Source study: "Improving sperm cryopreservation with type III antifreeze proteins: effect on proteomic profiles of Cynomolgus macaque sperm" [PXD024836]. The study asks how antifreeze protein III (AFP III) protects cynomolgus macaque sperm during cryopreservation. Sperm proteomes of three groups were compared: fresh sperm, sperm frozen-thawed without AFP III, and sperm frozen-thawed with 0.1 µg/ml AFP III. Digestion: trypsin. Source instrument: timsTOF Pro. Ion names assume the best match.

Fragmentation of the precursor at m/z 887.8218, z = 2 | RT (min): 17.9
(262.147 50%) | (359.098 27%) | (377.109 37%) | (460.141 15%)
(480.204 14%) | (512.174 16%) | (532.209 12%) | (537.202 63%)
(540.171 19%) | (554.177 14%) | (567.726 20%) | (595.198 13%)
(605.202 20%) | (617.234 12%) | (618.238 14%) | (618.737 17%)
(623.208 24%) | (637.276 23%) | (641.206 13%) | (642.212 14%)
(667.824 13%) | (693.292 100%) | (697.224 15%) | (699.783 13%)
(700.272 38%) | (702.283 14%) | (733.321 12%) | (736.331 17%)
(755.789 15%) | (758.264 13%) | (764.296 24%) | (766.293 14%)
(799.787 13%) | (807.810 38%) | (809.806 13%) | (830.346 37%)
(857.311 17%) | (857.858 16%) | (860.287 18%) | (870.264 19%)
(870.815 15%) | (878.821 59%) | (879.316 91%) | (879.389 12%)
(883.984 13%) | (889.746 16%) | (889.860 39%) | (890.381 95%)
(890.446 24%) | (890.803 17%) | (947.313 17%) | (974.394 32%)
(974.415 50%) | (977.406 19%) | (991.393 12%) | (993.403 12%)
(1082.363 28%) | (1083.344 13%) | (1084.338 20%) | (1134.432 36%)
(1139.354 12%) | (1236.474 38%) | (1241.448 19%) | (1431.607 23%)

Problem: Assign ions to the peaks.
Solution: y(2) at 262.147, b(3)-H2O at 359.098, b(3) at 377.109, a(4) at 512.174, y(4) at 537.202, b(4) at 540.171, y(10)²⁺ at 567.726, y(11)²⁺ at 618.238, y(11)²⁺ isotope at 618.737, b(5)-H2O at 623.208, b(5) at 641.206, y(6) at 693.292, y(12)²⁺ at 699.783, y(13)-NH3²⁺ at 755.789, y(13)²⁺ at 764.296, y(14)²⁺ at 807.810, y(7) at 830.346, b(7)-H2O at 870.264, prec-H2O²⁺ at 878.821, prec-NH3²⁺ at 879.316, y(9) at 974.415, b(9) at 1082.363, y(10) at 1134.432

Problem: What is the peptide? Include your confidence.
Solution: C[+57.0215]SEYTC[+57.0215]SGHGVC[+57.0215]DSR [high]

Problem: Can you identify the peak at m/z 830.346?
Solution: m/z 830.346 represents y(7), namely the last 7 residues (HGVCDSR), charge 1+.